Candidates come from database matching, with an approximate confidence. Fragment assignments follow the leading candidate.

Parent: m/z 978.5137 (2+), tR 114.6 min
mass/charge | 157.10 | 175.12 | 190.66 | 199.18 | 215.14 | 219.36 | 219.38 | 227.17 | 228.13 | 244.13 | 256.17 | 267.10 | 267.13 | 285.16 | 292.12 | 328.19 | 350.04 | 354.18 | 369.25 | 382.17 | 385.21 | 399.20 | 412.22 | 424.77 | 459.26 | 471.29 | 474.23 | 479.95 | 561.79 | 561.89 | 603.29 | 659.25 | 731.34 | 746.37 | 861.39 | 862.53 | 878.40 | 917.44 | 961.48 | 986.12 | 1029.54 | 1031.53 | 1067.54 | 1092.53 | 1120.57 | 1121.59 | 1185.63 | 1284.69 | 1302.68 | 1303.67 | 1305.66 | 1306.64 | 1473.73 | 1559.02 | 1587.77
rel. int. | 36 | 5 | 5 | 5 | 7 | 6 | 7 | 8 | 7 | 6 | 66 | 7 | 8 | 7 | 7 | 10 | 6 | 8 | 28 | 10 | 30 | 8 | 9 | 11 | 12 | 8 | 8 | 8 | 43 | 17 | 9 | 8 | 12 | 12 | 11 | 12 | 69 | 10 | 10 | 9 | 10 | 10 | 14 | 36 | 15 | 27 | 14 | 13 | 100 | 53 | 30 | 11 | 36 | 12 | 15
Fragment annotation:
474.23 → y4
731.34 → y6 +QE
878.40 → y7 +F
1092.53 → y9 +TI
1302.68 → y11 +PI
1473.73 → y13 +GN
1587.77 → y14 +N
157.10 → b1 +[Carbamyl]-L
256.17 → b2 +V
369.25 → b3 +I
215.14 → int IT
228.13 → int IN
285.16 → int ING
399.20 → int INGN
First choice: [Carbamyl]-LVINGNPITIFQERDPS, 0.99
Formula: C86H138N24O28
Calculated monoisotopic mass: 1955.0112 Da
From protein: Glyceraldehyde-3-phosphate dehydrogenase (GAPDH, P04406)
Protein positions: 67-83
Measured neutral mass: 1955.013 Da
Residues the ladder does not order: G5-N6, P7-I8, T9-I10, Q12-E13, R14-S17

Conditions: The sample analysed here came from Homo sapiens. The sample: strain: NB4; material: cells; medium: RPMI-1640; method: label-free nanoLC-MS/MS, Q Exactive, Top10 HCD. Fragmentation type: HCD.